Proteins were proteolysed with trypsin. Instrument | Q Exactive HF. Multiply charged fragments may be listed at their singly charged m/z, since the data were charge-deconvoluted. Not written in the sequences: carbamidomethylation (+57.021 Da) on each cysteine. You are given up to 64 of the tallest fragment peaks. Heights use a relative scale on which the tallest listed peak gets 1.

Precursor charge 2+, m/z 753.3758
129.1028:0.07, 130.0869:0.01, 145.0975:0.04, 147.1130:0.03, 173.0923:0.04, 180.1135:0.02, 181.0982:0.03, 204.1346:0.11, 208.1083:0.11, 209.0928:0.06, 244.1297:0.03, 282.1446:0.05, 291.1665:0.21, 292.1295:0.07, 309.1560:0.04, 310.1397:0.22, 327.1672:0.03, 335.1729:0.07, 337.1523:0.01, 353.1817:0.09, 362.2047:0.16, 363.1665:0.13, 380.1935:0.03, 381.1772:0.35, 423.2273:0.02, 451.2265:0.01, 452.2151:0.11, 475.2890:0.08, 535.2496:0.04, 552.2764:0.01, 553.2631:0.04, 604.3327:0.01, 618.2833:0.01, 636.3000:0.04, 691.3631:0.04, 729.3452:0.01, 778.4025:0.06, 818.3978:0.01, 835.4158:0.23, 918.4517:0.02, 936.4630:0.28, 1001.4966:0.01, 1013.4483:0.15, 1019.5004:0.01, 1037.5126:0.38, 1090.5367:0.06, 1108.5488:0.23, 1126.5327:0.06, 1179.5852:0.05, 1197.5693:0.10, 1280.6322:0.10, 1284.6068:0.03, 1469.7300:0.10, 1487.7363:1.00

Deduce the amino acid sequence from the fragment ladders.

Precursor (2+) at m/z 753.3758: neutral mass 1504.737 Da.

The y series is read from the C-terminus and starts from water plus a proton (19.018):
y1 147.1130: +128.0952 = K
y2 204.1346: +57.0216 = G
y3 291.1665: +87.0319 = S
y4 362.2047: +71.0382 = A
y5 475.2890: +113.0843 = L/I
y6 604.3327: +129.0437 = E
y7 691.3631: +87.0304 = S
y8 778.4025: +87.0394 = S
y9 835.4158: +57.0133 = G
y10 936.4630: +101.0472 = T
y11 1037.5126: +101.0496 = T
y12 1108.5488: +71.0362 = A
y13 1179.5852: +71.0364 = A
y14 1280.6322: +101.0470 = T
From the final y ion to the whole peptide (MH+): 225.11 = a gap consistent with P + Q

So far the sequence reads <225.11>TAATTGSSELASGK, with masses in place of the unread parts. L = Leu or Ile.

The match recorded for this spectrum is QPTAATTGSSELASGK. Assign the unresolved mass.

225.11 = QP (calculated 225.111)
The peptide's calculated mass is 1504.737 Da.

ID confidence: firm, 99%
Identified fragments: 1037.5126 y11, 381.1772 b4-17, 936.4630 y10, 1108.5488 y12, 835.4158 y9, 310.1397 b3-17, 291.1665 y3, 362.2047 y4, 1013.4483 b11-18, 204.1346 y2, 208.1083 b2-18, 452.2151 b5-17, 1280.6322 y14, 1197.5693 b13-18, 475.2890 y5, 129.1028 y1-18, 1126.5327 b12-18, 209.0928 b2-17, 778.4025 y8, 1090.5367 y12-18, 1179.5852 y13, 145.0975 internal-TA-28, 173.0923 internal-TA, 309.1560 b3-18, 553.2631 b6-17, 691.3631 y7, 147.1130 y1, 1284.6068 b14-18, 244.1297 internal-TAA, 380.1935 b4-18, 327.1672 b3, 918.4517 y10-18, 1019.5004 y11-18, 130.0869 y1-17, 552.2764 b6-18, 604.3327 y6, 451.2265 b5-18, 818.3978 y9-17